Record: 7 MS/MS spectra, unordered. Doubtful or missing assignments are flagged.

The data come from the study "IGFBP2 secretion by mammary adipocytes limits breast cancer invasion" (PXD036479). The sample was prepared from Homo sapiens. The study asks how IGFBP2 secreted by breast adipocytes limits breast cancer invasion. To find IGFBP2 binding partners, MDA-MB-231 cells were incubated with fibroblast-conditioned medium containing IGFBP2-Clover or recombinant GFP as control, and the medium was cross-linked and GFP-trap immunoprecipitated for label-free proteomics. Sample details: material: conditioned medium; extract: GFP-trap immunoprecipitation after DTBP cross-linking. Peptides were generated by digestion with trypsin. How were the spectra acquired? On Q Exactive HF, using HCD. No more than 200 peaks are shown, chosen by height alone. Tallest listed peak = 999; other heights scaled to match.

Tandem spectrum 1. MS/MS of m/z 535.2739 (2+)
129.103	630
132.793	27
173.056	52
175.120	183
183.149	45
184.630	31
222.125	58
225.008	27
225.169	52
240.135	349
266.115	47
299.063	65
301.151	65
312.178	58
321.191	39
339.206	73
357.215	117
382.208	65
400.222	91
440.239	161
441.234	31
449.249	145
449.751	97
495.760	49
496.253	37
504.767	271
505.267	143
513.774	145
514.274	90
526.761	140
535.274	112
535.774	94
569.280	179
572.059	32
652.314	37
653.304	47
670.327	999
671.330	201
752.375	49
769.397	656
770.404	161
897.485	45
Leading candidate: (carb)-EKVTEQHR, 90%
Annotated peaks: 175.120 is y1, 312.178 is y2, 440.239 is y3, 569.280 is y4, 670.327 is y5, 769.397 is y6, 897.485 is y7, 449.249 is y7^2, 173.056 is b1, 301.151 is b2, 400.222 is b3, 652.314 is y5-H2O, 653.304 is y5-NH3, 752.375 is y6-NH3, 382.208 is b3-H2O, 526.761 is prec-NH3^2, 535.274 is prec^2, 449.751 is y7^2 13C, 535.774 is prec^2 13C, 671.330 is y5 13C, 770.404 is y6 13C

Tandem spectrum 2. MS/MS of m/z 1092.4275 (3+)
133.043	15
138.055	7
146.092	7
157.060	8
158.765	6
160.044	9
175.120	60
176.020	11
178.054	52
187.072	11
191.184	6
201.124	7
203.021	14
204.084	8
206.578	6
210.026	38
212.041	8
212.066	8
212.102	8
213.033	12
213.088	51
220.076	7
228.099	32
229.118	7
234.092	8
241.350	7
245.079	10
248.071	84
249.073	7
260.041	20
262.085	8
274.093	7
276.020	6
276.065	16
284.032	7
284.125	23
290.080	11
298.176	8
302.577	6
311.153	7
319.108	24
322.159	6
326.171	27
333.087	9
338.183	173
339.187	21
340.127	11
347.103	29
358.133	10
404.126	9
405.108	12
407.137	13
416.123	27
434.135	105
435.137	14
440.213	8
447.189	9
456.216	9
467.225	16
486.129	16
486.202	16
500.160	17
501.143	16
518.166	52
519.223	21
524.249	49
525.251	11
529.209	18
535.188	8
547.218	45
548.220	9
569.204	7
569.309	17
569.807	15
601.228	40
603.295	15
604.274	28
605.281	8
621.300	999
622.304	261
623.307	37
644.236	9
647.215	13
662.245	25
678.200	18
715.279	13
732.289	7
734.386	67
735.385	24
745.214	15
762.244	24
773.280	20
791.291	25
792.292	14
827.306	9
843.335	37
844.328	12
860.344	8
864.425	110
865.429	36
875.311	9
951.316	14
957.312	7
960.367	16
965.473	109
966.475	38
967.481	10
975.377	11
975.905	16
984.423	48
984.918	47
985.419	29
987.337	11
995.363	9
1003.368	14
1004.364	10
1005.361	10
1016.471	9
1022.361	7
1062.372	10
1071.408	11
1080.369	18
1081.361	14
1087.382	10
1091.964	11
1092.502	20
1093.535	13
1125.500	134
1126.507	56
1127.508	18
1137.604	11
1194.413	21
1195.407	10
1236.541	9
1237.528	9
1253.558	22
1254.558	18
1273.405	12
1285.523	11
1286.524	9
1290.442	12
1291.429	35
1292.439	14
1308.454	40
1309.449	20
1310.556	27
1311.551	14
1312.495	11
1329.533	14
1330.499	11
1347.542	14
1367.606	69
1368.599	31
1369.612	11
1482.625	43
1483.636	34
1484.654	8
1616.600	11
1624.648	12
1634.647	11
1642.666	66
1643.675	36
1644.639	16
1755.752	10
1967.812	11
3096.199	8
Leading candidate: no peptide assigned

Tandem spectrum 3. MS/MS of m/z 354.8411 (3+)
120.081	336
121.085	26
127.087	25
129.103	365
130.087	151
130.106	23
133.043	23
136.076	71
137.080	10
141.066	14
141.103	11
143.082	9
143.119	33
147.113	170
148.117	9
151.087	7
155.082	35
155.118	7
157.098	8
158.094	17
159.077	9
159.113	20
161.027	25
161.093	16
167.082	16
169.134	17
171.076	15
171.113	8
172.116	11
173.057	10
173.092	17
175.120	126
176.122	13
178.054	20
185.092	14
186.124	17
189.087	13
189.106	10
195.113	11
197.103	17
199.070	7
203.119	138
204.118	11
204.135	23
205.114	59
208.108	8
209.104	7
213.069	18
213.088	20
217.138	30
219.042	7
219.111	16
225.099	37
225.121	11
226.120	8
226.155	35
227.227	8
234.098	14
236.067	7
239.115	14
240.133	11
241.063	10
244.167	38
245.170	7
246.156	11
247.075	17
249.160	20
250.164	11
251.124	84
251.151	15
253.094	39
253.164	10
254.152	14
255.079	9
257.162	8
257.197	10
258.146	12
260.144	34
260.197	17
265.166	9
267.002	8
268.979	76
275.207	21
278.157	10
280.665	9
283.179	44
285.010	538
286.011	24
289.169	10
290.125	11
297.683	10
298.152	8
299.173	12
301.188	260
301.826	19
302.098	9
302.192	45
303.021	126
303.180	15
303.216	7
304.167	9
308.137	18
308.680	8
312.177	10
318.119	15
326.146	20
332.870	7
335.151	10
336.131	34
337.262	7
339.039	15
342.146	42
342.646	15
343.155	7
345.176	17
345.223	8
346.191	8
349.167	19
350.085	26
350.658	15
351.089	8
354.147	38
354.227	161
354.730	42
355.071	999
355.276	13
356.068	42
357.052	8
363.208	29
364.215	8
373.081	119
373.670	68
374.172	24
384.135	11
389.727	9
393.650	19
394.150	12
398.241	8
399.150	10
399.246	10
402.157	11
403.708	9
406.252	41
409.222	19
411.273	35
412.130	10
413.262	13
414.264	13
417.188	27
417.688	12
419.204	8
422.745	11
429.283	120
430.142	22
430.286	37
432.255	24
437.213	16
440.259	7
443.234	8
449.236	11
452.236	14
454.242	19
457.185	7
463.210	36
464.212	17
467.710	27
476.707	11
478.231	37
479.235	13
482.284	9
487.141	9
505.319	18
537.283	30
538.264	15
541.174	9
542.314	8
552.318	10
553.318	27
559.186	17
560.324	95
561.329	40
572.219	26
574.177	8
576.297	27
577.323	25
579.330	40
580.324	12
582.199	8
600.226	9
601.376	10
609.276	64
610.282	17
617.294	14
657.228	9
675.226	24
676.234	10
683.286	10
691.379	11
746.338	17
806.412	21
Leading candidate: KTSHMDCIK, 99%
Annotated peaks: 147.113 is y1, 260.197 is y2, 363.208 is y3, 478.231 is y4, 609.276 is y5, 746.338 is y6, 373.670 is y6^2, 417.188 is y7^2, 467.710 is y8^2, 454.242 is b4, 350.658 is b6^2, 402.157 is b7^2, 129.103 is y1-H2O, 130.087 is y1-NH3, 299.173 is b3-H2O, 437.213 is b4-NH3, 219.111 is b4-NH3^2, 683.286 is b6-NH3, 342.146 is b6-NH3^2, 393.650 is b7-NH3^2, 349.167 is prec-NH3^3, 130.106 is y1-H2O 13C, 148.117 is y1 13C, 342.646 is b6-NH3^2 13C, 374.172 is y6^2 13C, 394.150 is b7-NH3^2 13C, 417.688 is y7^2 13C, 479.235 is y4 13C, 610.282 is y5 13C

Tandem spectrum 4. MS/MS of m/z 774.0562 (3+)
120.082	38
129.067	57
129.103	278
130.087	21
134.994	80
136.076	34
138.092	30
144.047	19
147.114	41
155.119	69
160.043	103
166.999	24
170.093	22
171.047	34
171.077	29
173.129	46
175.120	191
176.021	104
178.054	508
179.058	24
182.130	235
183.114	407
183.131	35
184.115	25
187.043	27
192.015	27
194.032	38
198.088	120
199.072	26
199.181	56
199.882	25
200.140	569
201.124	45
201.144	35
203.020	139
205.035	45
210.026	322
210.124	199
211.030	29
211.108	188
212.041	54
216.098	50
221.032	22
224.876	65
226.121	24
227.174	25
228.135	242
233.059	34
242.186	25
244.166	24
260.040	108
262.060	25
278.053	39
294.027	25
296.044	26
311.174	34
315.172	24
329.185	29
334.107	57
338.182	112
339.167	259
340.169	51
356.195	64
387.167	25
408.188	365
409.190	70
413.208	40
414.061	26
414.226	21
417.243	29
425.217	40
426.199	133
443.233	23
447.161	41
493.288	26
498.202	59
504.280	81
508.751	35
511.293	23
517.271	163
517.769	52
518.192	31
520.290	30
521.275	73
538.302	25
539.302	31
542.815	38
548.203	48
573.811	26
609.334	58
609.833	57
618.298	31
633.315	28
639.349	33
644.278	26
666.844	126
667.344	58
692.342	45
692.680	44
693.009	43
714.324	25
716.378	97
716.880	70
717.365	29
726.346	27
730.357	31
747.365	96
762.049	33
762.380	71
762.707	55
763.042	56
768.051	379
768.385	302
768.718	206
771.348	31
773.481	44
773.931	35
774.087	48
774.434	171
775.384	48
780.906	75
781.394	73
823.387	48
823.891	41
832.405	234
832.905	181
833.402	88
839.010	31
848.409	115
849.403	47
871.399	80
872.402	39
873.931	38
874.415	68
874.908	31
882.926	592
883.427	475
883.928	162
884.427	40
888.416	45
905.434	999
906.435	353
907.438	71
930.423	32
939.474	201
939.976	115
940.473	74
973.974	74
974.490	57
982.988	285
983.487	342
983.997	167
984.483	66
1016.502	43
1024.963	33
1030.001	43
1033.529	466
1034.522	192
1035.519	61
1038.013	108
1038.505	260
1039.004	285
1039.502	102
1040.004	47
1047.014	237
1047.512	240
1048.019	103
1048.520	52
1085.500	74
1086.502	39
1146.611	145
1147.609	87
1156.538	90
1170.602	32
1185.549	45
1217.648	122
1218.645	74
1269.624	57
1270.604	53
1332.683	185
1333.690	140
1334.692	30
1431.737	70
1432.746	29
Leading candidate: QVQSLTCEVDALKGTNESLER, 99%
Annotated peaks: 175.120 is y1, 417.243 is y3, 504.280 is y4, 633.315 is y5, 747.365 is y6, 848.409 is y7, 905.434 is y8, 1033.529 is y9, 517.271 is y9^2, 1146.611 is y10, 573.811 is y10^2, 1217.648 is y11, 609.334 is y11^2, 1332.683 is y12, 666.844 is y12^2, 1431.737 is y13, 716.378 is y13^2, 780.906 is y14^2, 832.405 is y15^2, 882.926 is y16^2, 939.474 is y17^2, 982.988 is y18^2, 1047.014 is y19^2, 228.135 is b2, 356.195 is b3, 443.233 is b4, 888.416 is y8-NH3, 1016.502 is y9-NH3, 508.751 is y9-NH3^2, 873.931 is y16-H2O^2, 874.415 is y16-NH3^2, 973.974 is y18-H2O^2, 1038.013 is y19-H2O^2, 1038.505 is y19-NH3^2, 210.124 is b2-H2O, 211.108 is b2-NH3, 338.182 is b3-H2O, 339.167 is b3-NH3, 425.217 is b4-H2O, 426.199 is b4-NH3, 538.302 is b5-H2O, 639.349 is b6-H2O, 871.399 is b8-H2O, 1085.500 is b10-H2O, 1156.538 is b11-H2O, 1269.624 is b12-H2O, 1270.604 is b12-NH3, 200.140 is a2, 768.051 is prec-H2O^3, 173.129 is int SL-CO, 183.114 is int SL-H2O, 198.088 is int QS-H2O, 201.124 is int SL, 216.098 is int QS, 233.059 is int CE, 242.186 is int LK, 311.174 is int QSL-H2O, 329.185 is int QSL, 334.107 is int TCE, 184.115 is int SL-H2O 13C, 201.144 is a2 13C, 340.169 is b3-NH3 13C, 517.769 is y9^2 13C, 609.833 is y11^2 13C, 667.344 is y12^2 13C, 716.880 is y13^2 13C, 768.385 is prec-H2O^3 13C, 768.718 is prec-H2O^3 13C2, 832.905 is y15^2 13C, 833.402 is y15^2 13C2, 872.402 is b8-H2O 13C, 883.427 is y16^2 13C, 883.928 is y16^2 13C2, 884.427 is y16^2 13C3, 906.435 is y8 13C, 907.438 is y8 13C2, 939.976 is y17^2 13C, 940.473 is y17^2 13C2, 983.487 is y18^2 13C, 983.997 is y18^2 13C2, 1039.004 is y19-NH3^2 13C, 1039.502 is y19-NH3^2 13C2, 1040.004 is y19-NH3^2 13C3, 1047.512 is y19^2 13C, 1048.019 is y19^2 13C2, 1048.520 is y19^2 13C3, 1086.502 is b10-H2O 13C, 1147.609 is y10 13C, 1218.645 is y11 13C, 1333.690 is y12 13C, 1334.692 is y12 13C2, 1432.746 is y13 13C

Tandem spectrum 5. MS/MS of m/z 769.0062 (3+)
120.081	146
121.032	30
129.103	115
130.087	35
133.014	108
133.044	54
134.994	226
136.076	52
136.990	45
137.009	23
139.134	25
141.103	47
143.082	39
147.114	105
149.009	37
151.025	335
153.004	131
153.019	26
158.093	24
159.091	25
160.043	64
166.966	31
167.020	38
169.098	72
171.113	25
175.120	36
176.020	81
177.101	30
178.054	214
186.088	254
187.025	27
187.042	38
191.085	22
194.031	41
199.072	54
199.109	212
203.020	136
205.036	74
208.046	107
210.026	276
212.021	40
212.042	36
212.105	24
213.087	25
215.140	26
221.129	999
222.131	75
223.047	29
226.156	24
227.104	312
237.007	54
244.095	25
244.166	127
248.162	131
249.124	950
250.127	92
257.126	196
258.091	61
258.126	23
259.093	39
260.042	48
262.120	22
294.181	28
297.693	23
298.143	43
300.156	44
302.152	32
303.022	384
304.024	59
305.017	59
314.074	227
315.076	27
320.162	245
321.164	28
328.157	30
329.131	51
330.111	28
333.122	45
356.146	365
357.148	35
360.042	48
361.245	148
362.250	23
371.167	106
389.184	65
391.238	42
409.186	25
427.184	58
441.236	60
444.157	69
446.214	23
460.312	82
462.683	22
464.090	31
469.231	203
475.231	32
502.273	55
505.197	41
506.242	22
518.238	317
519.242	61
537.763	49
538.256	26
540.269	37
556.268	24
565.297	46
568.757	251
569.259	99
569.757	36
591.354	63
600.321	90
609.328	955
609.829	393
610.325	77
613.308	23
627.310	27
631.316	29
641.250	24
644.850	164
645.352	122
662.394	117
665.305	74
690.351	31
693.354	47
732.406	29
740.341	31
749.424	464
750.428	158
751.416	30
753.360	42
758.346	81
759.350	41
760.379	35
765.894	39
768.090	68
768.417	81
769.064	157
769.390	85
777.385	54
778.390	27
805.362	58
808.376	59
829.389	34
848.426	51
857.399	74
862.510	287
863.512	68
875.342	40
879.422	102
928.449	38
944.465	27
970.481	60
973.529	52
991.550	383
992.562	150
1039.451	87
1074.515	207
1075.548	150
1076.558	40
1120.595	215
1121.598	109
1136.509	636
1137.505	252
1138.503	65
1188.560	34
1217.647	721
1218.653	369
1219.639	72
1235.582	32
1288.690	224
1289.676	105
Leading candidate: (carb)-AAANFFSASC(cam)VPC(cam)ADQSSFPK, 85%
Annotated peaks: 147.114 is y1, 244.166 is y2, 391.238 is y3, 565.297 is y5, 693.354 is y6, 808.376 is y7, 879.422 is y8, 1039.451 is y9, 1136.509 is y10, 568.757 is y10^2, 1235.582 is y11, 186.088 is b2, 257.126 is b3, 371.167 is b4, 518.238 is b5, 665.305 is b6, 129.103 is y1-H2O, 130.087 is y1-NH3, 226.156 is y2-H2O, 805.362 is b8-H2O, 158.093 is a2, 120.081 is imm F, 133.044 is imm C(cam), 258.126 is b3 13C, 519.242 is b5 13C, 569.259 is y10^2 13C, 569.757 is y10^2 13C2, 1137.505 is y10 13C, 1138.503 is y10 13C2

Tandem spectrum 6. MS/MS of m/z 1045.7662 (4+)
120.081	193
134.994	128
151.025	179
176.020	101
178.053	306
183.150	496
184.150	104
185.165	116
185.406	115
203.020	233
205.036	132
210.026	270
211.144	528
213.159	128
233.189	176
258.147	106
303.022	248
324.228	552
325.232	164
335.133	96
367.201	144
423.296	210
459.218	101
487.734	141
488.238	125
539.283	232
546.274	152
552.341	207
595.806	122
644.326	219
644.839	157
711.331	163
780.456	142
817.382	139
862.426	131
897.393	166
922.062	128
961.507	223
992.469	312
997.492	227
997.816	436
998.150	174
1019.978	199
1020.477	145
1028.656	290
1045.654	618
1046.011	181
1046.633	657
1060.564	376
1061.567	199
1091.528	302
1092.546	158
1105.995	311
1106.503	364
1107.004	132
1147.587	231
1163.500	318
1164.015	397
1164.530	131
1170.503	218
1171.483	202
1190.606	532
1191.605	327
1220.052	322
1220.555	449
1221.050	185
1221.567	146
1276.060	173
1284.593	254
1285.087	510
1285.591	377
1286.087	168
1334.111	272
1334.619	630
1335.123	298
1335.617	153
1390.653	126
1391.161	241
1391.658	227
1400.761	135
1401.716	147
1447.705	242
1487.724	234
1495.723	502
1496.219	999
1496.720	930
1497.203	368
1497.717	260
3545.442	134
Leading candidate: no reliable match

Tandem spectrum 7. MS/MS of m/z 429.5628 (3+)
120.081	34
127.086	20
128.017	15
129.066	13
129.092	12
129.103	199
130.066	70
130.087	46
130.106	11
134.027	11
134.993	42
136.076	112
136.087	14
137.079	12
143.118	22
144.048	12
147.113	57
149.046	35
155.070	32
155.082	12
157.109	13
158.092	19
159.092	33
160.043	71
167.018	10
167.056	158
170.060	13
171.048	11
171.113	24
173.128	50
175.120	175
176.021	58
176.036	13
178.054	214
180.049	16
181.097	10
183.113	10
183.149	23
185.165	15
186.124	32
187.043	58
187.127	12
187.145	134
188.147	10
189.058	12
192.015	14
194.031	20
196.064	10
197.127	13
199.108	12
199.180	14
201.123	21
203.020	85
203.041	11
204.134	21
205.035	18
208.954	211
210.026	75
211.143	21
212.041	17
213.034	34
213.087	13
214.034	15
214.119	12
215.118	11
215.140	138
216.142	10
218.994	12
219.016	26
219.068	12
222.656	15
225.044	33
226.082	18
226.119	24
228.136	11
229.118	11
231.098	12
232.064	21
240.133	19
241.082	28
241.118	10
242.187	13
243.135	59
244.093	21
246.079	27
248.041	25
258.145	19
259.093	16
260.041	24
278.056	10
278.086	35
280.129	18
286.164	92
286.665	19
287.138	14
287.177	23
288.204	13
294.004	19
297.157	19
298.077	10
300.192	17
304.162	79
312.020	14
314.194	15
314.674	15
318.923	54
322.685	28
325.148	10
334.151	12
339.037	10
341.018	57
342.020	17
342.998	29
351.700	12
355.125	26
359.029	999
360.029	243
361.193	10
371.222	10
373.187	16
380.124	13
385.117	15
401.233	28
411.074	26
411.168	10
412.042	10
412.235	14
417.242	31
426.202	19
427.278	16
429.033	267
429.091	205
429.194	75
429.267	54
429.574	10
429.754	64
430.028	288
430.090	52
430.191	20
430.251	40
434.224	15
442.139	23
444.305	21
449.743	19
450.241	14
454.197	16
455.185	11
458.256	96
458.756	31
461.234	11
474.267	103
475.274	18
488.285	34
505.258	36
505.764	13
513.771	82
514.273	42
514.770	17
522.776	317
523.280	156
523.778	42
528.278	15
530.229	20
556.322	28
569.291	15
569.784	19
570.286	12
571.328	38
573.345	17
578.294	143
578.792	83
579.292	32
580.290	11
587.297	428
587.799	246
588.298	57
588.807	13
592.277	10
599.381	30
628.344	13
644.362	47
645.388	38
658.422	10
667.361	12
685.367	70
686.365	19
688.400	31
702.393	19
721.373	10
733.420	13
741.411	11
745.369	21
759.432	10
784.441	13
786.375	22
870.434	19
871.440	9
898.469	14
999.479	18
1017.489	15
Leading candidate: KKSC(cam)PNPGEIR picked at isotope +1, 70%
Annotated peaks: 175.120 is y1, 288.204 is y2, 417.242 is y3, 474.267 is y4, 571.328 is y5, 286.164 is y5^2, 685.367 is y6, 129.103 is b2^2, 157.109 is y1-H2O, 158.092 is y1-NH3, 667.361 is y6-H2O, 286.665 is y5^2 13C, 475.274 is y4 13C, 686.365 is y6 13C